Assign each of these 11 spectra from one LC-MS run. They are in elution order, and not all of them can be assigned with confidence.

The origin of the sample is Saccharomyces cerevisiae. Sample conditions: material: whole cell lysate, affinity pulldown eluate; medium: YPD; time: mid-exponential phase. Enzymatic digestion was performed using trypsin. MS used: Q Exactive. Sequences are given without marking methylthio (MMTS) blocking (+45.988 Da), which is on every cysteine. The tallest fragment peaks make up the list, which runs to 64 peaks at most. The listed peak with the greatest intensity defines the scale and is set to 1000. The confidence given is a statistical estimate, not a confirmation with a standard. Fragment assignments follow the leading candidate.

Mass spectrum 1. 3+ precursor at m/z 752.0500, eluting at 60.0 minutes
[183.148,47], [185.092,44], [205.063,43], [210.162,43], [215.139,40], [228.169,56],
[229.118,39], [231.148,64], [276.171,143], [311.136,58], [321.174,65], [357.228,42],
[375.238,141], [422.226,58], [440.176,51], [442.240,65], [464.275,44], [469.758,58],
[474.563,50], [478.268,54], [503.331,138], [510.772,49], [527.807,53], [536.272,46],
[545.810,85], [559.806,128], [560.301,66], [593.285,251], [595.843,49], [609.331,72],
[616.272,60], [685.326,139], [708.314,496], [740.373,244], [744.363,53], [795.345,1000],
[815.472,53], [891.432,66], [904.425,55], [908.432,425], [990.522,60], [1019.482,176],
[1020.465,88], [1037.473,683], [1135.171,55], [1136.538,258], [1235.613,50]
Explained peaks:
  185.092 int(PS)
  205.063 int(GM(ox))
  210.162 b2-H2O
  228.169 b2
  229.118 int(VE)
  276.171 int(FK)
  321.174 y3
  357.228 b3-H2O
  375.238 b3
  422.226 y4
  503.331 b4
  536.272 y5
  559.806 b10 2+
  593.285 y6
  609.331 b11 2+
  616.272 int(PSQGM(ox)V)
  708.314 y7
  795.345 y8
  815.472 b7
  908.432 y9
  1037.473 y10
  1136.538 y11
  1235.613 y12
Interpretation: KVFKPSQGM(ox)VVEISN(deam)GNTSSK (98%)

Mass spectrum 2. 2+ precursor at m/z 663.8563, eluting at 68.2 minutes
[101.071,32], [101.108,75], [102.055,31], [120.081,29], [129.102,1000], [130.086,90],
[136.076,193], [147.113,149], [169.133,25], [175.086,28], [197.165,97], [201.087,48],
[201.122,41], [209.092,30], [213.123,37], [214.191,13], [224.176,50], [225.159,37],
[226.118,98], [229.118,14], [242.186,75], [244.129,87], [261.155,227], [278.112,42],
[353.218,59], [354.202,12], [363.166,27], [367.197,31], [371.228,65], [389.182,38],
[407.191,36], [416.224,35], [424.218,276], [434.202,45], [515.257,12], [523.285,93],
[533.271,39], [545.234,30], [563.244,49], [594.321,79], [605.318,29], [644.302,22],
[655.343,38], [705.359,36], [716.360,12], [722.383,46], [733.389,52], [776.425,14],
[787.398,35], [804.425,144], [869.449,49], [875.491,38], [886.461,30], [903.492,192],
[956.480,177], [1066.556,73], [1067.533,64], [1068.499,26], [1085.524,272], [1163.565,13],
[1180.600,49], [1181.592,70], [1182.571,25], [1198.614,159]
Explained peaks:
  101.071 Q immonium
  101.108 a1
  102.055 E immonium
  120.081 F immonium
  129.102 y1-H2O
  130.086 y1-NH3
  136.076 Y immonium
  147.113 y1
  214.191 a2
  224.176 b2-H2O
  225.159 b2-NH3
  242.186 b2
  244.129 y2-NH3
  261.155 y2
  278.112 int(YN)
  353.218 b3-H2O
  354.202 b3-NH3
  363.166 int(SFQ)
  367.197 b6 2+
  371.228 b3
  407.191 y3-NH3
  424.218 y3
  434.202 int(SFQA)
  523.285 y4
  594.321 y5
  655.343 parent-NH3 2+
  705.359 y6-NH3
  716.360 b6-NH3
  722.383 y6
  733.389 b6
  776.425 a7
  787.398 b7-NH3
  804.425 b7
  869.449 y7
  886.461 b8-NH3
  903.492 b8
  956.480 y8
  1066.556 b9
  1068.499 y9-NH3
  1085.524 y9
  1163.565 b10-NH3
  1180.600 b10
  1181.592 y10-NH3
  1198.614 y10
Interpretation: KLESFQAVYNK (99%)

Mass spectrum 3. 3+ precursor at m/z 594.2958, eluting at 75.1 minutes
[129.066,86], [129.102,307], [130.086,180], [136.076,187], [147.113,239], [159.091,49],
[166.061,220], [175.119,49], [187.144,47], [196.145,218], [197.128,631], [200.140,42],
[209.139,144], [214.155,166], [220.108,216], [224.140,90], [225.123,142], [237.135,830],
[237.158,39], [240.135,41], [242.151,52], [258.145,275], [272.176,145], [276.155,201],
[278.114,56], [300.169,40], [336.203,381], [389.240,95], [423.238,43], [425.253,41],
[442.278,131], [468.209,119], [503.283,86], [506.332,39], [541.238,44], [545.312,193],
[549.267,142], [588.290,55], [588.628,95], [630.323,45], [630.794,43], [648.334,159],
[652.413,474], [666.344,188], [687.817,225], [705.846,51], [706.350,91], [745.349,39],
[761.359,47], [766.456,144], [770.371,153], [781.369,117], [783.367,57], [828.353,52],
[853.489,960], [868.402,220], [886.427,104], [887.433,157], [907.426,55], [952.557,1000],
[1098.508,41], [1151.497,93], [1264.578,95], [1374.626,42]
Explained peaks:
  129.102 y1-H2O
  130.086 y1-NH3
  136.076 Y immonium
  147.113 y1
  214.155 a2
  224.140 b2-H2O
  225.123 b2-NH3
  242.151 b2
  258.145 y2-H2O
  276.155 y2
  389.240 y3
  468.209 b4-H2O
  503.283 y4
  549.267 b10-H2O 2+
  588.290 parent-H2O 3+
  588.628 parent-H2O 3+ isotope
  630.794 b11-H2O 2+
  648.334 y11 2+
  666.344 y5
  687.817 b12-H2O 2+
  705.846 y12 2+
  761.359 y13-H2O 2+
  770.371 y13 2+
  781.369 y6
  783.367 b7-NH3
  868.402 y7
  1098.508 b10-NH3
  1374.626 b12-H2O
Interpretation: QLEDGRTLSDYNIQ(deam)K (99%)

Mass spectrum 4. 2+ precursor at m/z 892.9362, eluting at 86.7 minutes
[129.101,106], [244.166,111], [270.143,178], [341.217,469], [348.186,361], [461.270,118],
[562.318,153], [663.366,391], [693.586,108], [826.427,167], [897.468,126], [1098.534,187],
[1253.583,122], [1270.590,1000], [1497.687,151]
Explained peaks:
  129.101 y1-H2O
  270.143 b3-H2O
  341.217 int(LGGI)
  348.186 y3
  461.270 y4
  562.318 y5
  663.366 y6
  826.427 y7
  897.468 y8
  1098.534 y10
  1270.590 y12
Interpretation: SSLGGIGDSNAYTTINSK (90%)

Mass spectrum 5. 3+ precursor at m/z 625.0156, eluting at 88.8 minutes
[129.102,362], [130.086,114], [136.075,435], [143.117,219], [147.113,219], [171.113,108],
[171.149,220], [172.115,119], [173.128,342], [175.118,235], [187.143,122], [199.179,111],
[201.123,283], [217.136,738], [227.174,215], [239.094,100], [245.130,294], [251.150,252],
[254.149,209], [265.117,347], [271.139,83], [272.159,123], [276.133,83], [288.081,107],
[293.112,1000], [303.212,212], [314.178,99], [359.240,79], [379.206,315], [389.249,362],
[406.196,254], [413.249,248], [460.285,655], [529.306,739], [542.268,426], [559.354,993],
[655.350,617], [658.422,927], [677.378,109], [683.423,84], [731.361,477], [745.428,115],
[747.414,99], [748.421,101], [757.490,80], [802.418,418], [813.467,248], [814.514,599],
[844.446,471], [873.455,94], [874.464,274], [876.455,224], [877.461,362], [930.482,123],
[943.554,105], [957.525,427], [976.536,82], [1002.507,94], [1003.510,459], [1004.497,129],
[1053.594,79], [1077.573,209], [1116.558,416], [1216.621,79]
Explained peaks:
  129.102 y1-H2O
  130.086 y1-NH3
  136.075 Y immonium
  147.113 y1
  251.150 b2
  379.206 b3
  389.249 y2
  413.249 int(VAK(gg))
  460.285 y3
  542.268 b4
  559.354 y4
  655.350 b5
  658.422 y5
  757.490 y6
  802.418 b6
  814.514 y7
  930.482 b7
  943.554 y8
  1053.594 y9-H2O
Interpretation: IHQYLFQEGVVVAK(gg)K (90%)

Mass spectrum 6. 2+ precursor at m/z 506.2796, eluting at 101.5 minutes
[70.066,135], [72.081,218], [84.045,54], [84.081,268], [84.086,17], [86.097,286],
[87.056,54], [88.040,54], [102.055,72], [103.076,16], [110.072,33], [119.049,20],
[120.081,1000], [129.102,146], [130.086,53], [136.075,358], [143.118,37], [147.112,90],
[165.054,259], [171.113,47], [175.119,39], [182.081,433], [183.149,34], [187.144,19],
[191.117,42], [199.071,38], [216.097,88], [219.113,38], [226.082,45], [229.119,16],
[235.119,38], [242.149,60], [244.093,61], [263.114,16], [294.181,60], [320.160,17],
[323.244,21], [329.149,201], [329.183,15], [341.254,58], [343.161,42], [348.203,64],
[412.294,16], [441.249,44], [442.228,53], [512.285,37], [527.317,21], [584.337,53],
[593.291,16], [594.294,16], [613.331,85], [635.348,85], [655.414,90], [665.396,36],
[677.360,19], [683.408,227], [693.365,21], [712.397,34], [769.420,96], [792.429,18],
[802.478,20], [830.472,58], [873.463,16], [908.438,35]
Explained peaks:
  72.081 V immonium
  84.081 K-NH3 immonium
  86.097 L/I immonium
  88.040 D immonium
  120.081 F immonium
  136.075 Y immonium
  143.118 int(VA-CO)
  171.113 int(VA)
  182.081 y1
  244.093 int(ADG)
  323.244 b3-H2O
  329.149 y2
  341.254 b3
  343.161 int(VADG)
  412.294 b4
  527.317 b5
  584.337 b6
  655.414 a7
  665.396 b7-H2O
  683.408 b7
  802.478 a8
  830.472 b8
Interpretation: KLVADGVFY (99%)

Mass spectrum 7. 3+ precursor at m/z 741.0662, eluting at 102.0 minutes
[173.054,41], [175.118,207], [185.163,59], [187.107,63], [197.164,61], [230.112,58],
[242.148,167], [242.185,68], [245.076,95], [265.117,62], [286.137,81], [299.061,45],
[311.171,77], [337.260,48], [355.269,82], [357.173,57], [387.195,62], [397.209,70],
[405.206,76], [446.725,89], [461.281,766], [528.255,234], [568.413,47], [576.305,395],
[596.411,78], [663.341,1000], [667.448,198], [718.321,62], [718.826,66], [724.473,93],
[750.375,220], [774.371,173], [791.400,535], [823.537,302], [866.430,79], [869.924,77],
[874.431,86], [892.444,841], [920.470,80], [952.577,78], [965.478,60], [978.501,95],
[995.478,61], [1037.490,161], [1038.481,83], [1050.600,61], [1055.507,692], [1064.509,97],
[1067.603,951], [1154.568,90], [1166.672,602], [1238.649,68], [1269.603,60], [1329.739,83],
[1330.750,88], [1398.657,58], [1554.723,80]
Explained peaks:
  173.054 int(N(deam)G)
  175.118 y1
  230.112 int(TQ)
  242.148 int(LQ)
  242.185 b2
  245.076 int(ED)
  265.117 int(YT)
  286.137 int(GVE)
  337.260 b3-H2O
  355.269 b3
  357.173 int(AGVE)
  387.195 y7-H2O 2+
  446.725 y8 2+
  461.281 y4
  528.255 y9 2+
  568.413 a5
  576.305 y5
  596.411 b5
  663.341 y6
  667.448 b6
  724.473 b7
  774.371 y7-NH3
  791.400 y7
  823.537 b8
  869.924 y16 2+
  874.431 y8-H2O
  892.444 y8
  952.577 b9
  1037.490 y9-H2O
  1038.481 y9-NH3
  1055.507 y9
  1067.603 b10
  1154.568 y10
  1166.672 b11
  1269.603 y11
  1329.739 b12
  1330.750 b12 isotope
  1398.657 y12
  1554.723 y14
Interpretation: KLLQLAGVEDVYTQSN(deam)GKTR (95%)

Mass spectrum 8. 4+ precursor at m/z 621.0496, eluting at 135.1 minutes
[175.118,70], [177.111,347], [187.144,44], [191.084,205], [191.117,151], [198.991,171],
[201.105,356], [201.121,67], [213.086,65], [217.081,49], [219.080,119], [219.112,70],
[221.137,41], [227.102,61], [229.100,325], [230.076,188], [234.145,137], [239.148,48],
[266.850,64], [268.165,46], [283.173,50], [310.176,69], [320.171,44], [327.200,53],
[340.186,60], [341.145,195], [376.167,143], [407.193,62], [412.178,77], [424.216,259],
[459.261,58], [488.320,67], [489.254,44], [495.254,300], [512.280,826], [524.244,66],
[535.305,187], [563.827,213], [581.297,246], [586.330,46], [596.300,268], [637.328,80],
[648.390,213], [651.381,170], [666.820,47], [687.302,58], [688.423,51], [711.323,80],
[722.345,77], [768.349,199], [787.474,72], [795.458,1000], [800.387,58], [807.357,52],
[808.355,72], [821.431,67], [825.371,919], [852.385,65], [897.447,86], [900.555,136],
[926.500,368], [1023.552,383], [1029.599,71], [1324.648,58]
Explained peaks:
  191.084 a2
  219.080 b2
  230.076 int(GGD)
  310.176 y2
  341.145 int(PDQ)
  376.167 y7-NH3 2+
  407.193 y3-NH3
  412.178 int(PDQA)
  424.216 y3
  495.254 y4
  596.300 y5
  711.323 y6
  722.345 y20 3+
  768.349 y7
  807.357 y8-H2O
  808.355 y8-NH3
  825.371 y8
Interpretation: MSPDQALLSLHADYIGGDTANYK picked at isotope +1 (90%)

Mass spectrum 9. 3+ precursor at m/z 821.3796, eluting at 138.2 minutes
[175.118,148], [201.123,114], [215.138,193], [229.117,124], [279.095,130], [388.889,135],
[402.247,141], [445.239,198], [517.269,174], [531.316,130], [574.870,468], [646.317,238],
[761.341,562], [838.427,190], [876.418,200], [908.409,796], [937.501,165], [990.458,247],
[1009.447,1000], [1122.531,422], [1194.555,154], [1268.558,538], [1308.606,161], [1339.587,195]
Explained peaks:
  175.118 y1
  201.123 int(LD-CO)
  215.138 int(LT)
  229.117 int(LD)
  279.095 int(YD)
  402.247 y3
  517.269 y4
  646.317 y5
  761.341 y6
  876.418 b7
  908.409 y7
  990.458 b8
  1009.447 y8
  1122.531 y9
  1268.558 b10
  1308.606 y11
  1339.587 b11
Interpretation: ESRLDQFNYDALTFDEDLNR picked at isotope +1 (99%)

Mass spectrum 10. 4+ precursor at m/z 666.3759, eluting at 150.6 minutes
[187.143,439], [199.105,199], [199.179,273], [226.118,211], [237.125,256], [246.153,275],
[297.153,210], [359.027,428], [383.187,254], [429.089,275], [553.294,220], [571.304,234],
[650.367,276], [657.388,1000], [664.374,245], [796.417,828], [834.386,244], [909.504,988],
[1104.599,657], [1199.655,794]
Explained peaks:
  226.118 b2-H2O
  553.294 b5-H2O
  571.304 b5
  657.388 y6
  796.417 b7
  909.504 b8
  1199.655 y11
Interpretation: DKLVDPQLIANGVVSLDNLPGVEKK picked at isotope +1 (55%); or DKLVDPQLIAN(deam)GVVSLDNLPGVEKK (5%); or something unlisted (40%)
The extra dalton could be deamidation or an isotope peak.

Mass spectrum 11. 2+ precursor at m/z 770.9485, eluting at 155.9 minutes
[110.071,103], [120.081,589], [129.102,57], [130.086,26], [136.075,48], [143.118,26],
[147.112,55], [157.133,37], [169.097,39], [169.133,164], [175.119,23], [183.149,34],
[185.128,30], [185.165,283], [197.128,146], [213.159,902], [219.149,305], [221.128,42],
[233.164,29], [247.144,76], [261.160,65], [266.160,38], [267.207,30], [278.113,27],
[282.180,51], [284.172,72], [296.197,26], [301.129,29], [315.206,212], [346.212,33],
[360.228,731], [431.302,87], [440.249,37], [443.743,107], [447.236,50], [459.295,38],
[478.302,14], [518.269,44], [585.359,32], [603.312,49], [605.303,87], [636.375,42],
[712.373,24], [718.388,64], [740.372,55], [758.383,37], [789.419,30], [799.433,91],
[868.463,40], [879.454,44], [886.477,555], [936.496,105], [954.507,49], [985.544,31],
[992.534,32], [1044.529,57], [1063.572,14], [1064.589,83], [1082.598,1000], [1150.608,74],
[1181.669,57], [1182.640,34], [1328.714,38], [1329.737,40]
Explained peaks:
  110.071 H immonium
  120.081 F immonium
  129.102 y1-H2O
  130.086 y1-NH3
  136.075 Y immonium
  147.112 y1
  157.133 int(AL-CO)
  169.097 int(PA)
  169.133 int(VP-CO)
  185.128 int(AL)
  185.165 a2
  197.128 int(VP)
  213.159 b2
  219.149 int(FV-CO)
  233.164 int(LF-CO)
  247.144 int(FV)
  261.160 int(LF)
  266.160 y2-H2O
  282.180 int(PAL)
  284.172 y2
  296.197 int(VPV)
  301.129 int(YH)
  360.228 b3
  431.302 a4
  440.249 int(PALSA)
  443.743 y8 2+
  447.236 y3
  459.295 b4
  478.302 int(PVPAL)
  518.269 y4
  603.312 int(PALSAY)
  605.303 y5
  718.388 y6
  789.419 y7
  868.463 y8-H2O
  886.477 y8
  985.544 y9
  1064.589 y10-H2O
  1082.598 y10
  1181.669 y11
Interpretation: VLFVPVPALSAYHK (99%)